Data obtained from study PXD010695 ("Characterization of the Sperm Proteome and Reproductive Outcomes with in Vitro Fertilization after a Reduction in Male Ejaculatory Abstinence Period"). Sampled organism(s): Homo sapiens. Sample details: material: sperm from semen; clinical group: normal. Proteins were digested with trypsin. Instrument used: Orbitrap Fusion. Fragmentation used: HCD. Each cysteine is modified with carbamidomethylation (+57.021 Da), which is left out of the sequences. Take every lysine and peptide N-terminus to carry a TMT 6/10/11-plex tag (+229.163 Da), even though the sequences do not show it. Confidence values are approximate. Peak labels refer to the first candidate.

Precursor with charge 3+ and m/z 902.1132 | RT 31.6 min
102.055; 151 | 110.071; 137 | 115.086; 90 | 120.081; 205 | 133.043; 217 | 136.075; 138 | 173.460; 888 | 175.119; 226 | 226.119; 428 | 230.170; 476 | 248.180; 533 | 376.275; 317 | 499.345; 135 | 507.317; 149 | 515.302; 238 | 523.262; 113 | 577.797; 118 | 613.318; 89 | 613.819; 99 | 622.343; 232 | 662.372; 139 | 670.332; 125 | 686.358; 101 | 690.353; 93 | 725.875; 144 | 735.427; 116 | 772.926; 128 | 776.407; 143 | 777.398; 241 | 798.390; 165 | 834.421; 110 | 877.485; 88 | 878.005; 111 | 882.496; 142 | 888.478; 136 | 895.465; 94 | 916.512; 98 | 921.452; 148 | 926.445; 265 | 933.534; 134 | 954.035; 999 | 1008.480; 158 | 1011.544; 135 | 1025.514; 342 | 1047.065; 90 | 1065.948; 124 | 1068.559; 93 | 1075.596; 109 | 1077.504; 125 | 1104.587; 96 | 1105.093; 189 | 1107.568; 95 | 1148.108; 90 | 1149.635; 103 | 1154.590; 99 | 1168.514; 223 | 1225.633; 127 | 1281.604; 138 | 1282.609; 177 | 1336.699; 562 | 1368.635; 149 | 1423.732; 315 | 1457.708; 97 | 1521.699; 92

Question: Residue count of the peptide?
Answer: 22 amino acid residues.

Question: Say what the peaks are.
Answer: 175.12 = y_1+ +R; 523.26 = y_4+ +GYQ; 670.33 = y_5+ +F; 798.39 = y_6+ +Q; 926.45 = y_7+ +Q; 1025.51 = y_8+ +V; 1336.70 = y_11+ +PTI; 1423.73 = y_12+ +S; 515.30 = b_3+ +DAV; 662.37 = b_4+ +F; 777.40 = b_5+ +D; 834.42 = b_6+ +G; 921.45 = b_7+ +S; 1008.48 = b_8+ +S; 1168.51 = b_9+ +C; 1281.60 = b_10+ +I; 1368.64 = b_11+ +S; 120.08 = imm F; 133.04 = imm C(cam); 136.08 = imm Y; 230.17 = whole tag; 1282.61 = b_10+ isotope

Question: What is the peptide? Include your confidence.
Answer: DAVFDGSSCISPTIVQQFGYQR
Confidence in the match: 0.99

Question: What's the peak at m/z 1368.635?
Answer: The identity of the m/z 1368.635 peak is b_11+: the first 11 residues (DAVFDGSSCIS), charge 1+.

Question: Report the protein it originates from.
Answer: RAF proto-oncogene serine/threonine-protein kinase (RAF1, P04049), residues 19 to 40.